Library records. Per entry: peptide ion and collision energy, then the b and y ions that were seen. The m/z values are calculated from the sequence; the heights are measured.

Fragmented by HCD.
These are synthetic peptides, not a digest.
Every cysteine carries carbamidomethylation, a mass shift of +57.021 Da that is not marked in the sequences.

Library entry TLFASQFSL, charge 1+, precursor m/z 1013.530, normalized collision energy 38
132.102 3 y1
215.139 100 b2
219.134 13 y2
362.207 41 b3
366.202 2 y3
433.245 9 b4
520.277 2 b5

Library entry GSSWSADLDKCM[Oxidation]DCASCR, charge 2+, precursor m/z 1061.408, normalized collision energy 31
175.119 23 y1
335.150 18 y2
422.182 30 y3
493.219 16 y4
653.249 100 y5
691.268 17 b7
716.278 26 y11(2+)
768.276 32 y6
773.791 19 y12(2+)
852.826 26 y14(2+)
915.312 10 y7
919.379 15 b9
945.866 22 y15(2+)
989.382 23 y16(2+)
1075.342 46 y8
1203.437 41 y9
1318.464 34 y10
1431.548 18 y11
1546.575 14 y12
1617.612 13 y13
1704.644 23 y14

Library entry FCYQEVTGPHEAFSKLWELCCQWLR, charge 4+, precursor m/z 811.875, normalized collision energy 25
175.119 7 y1
288.203 3 y2
308.106 87 b2
471.170 8 b3
474.282 3 y3
599.228 2 b4
602.341 3 y4
675.808 2 y9(2+)
721.680 2 y16(3+)
737.339 3 b18(3+)
754.031 4 y17(3+)
762.372 7 y5
773.038 10 y18(3+)
796.397 3 y11(2+)
806.721 21 y19(3+)
839.744 9 y20(3+)
839.913 3 y12(2+)
882.758 21 y21(3+)
913.447 2 y13(2+)
922.402 9 y6
925.444 29 y22(3+)
948.966 3 y14(2+)
979.799 100 y23(3+)
1013.487 4 y15(2+)
1033.142 7 y24(3+)
1035.486 7 y7
1159.054 4 y18(2+)
1164.529 6 y8
1209.578 9 y19(2+)
1259.112 3 y20(2+)
1323.633 5 y21(2+)
1350.608 5 y9

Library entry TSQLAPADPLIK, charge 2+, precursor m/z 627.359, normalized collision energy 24
147.113 3 y1
189.087 2 b2
260.197 1 y2
317.146 13 b3
377.229 5 y7(2+)
412.747 1 y8(2+)
430.230 18 b4
470.334 11 y4
501.267 31 b5
533.319 8 y10(2+)
576.835 1 y11(2+)
585.361 1 y5
598.320 1 b6
656.398 1 y6
753.451 100 y7
784.384 1 b8
824.488 36 y8
937.572 15 y9
994.520 1 b10
1065.630 1 y10
1107.604 1 b11

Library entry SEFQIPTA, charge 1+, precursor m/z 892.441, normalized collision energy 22
191.103 1 y2
217.082 1 b2
288.155 18 y3
364.150 3 b3
401.239 7 y4
492.209 42 b4
529.298 1 y5
605.293 100 b5
676.366 1 y6
702.346 2 b6
803.393 2 b7